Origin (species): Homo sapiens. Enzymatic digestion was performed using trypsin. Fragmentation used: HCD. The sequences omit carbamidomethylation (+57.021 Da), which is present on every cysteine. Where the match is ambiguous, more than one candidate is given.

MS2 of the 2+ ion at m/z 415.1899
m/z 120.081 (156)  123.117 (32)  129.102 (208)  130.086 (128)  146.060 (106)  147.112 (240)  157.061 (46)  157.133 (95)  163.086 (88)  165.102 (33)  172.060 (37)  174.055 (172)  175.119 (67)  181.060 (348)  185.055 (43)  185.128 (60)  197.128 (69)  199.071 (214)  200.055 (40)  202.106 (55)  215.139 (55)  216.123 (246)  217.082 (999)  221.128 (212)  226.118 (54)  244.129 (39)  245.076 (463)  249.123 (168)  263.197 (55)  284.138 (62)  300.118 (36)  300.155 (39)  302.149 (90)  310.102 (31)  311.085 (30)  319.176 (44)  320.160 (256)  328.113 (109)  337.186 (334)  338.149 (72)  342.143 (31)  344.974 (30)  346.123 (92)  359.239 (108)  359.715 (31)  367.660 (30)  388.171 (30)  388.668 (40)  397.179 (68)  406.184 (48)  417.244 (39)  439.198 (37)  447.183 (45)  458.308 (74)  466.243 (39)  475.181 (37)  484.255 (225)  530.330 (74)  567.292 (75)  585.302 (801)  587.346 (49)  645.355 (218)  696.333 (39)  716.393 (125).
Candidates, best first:
- DQ[+0.9840]THEAK (moderate)
Precursor neutral mass: 828.365 Da
Peaks accounted for:
m/z 217.08: a2
m/z 585.30: y5
m/z 245.08: b2
m/z 147.11: y1
m/z 484.26: y4
m/z 129.10: y1-H2O
m/z 130.09: y1-NH3
m/z 328.11: b3-H2O
m/z 346.12: b3
m/z 567.29: y5-H2O
m/z 406.18: p-H2O^2
m/z 696.33: y6-H2O
m/z 466.24: y4-H2O